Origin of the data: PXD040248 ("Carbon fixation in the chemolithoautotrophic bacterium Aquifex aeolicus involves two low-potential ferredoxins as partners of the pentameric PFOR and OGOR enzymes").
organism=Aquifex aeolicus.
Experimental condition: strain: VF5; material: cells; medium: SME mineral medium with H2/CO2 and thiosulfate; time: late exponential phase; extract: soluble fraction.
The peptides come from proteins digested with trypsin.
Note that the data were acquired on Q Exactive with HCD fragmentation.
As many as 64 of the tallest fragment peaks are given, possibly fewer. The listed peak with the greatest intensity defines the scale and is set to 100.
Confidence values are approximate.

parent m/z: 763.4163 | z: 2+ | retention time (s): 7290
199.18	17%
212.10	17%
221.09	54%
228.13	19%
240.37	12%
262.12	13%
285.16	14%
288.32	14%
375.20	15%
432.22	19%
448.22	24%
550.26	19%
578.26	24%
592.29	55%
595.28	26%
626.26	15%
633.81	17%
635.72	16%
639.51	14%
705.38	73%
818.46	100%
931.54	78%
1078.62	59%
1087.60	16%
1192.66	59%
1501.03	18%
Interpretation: YGLNFILLSDKDK [very strong, 99%]
Formula: C71H112N16O21 | Protein: thioredoxin-dependent peroxiredoxin (aq_495, O66785) | Protein positions: 87-99 | Species: Aquifex aeolicus | Precursor neutral mass: 1524.818 Da | Residues whose order the peaks leave open: Y1-G2, S9-K13
Annotation:
m/z 221.09: b_2
m/z 228.13: LN internal
m/z 262.12: NF internal
m/z 285.16: GLN internal
m/z 375.20: LNF internal
m/z 432.22: GLNF internal
m/z 448.22: b_4
m/z 578.26: b_5-NH3
m/z 592.29: y_5
m/z 595.28: b_5
m/z 705.38: y_6
m/z 818.46: y_7
m/z 931.54: y_8
m/z 1078.62: y_9
m/z 1192.66: y_10